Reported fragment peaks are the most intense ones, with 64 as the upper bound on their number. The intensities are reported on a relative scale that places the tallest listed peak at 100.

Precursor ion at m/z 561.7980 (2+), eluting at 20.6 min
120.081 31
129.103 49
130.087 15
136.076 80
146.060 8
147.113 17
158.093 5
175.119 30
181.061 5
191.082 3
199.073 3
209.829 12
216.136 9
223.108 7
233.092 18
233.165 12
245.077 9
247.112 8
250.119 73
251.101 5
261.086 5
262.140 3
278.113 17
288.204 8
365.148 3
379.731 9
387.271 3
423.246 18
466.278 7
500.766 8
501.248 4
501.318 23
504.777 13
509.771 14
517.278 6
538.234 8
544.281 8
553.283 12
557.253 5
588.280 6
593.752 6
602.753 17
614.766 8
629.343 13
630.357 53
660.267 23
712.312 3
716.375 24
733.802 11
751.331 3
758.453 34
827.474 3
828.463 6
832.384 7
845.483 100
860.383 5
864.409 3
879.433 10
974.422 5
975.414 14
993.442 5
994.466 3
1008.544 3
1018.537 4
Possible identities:
* NYSKENVLR | confident
PTMs: none
Chemical formula: C48H79N15O16
Calculated mass: 1121.5829 Da
Intensity explained: 57%
Cleavages seen: 8 of 8
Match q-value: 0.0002
Protein match: Iron-only hydrogenase,electron-transferring subunit HymB-like (CD630_34060, Q180Q4)
Protein positions: 26-34
Observed mass: 1121.581 Da
Peak identities: 136.08 -> imm. Y, 158.09 -> y1-NH3, 175.12 -> y1, 216.14 -> SK internal, 223.11 -> YS-CO internal, 233.09 -> YS-H2O internal, 250.12 -> a2, 251.10 -> YS internal, 261.09 -> b2-NH3, 278.11 -> b2, 288.20 -> y2, 365.15 -> b3, 379.73 -> y6 2+, 387.27 -> y3, 423.25 -> y7 2+, 501.32 -> y4, 504.78 -> y8 2+, 553.28 -> precursor-NH3 2+, 630.36 -> y5, 758.45 -> y6, 827.47 -> y7-H2O, 828.46 -> y7-NH3, 845.48 -> y7, 1008.54 -> y8

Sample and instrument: The sample comes from Clostridioides difficile 630. Experimental condition: strain: 630; material: spores; extract: total spore proteins, urea 8 M. The peptides come from proteins digested with trypsin. Fragment spectra were generated by HCD and measured on Q Exactive HF.